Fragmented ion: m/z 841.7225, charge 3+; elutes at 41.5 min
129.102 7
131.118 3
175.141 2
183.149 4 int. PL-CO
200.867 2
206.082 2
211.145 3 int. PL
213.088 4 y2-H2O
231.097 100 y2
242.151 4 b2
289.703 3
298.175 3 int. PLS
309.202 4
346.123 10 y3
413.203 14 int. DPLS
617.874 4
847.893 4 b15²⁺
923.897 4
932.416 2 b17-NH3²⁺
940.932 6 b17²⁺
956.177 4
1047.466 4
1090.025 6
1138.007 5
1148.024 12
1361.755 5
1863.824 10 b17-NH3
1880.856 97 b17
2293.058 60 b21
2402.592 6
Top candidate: LQDTEEKSRSFSASQADPLSDPD
Probability: 60%
Next best: nothing close

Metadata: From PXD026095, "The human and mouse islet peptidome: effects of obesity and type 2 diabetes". Species in the dataset: Homo sapiens and Mus musculus. Data were acquired on peptides that had not been treated with a protease. Measured on Q Exactive.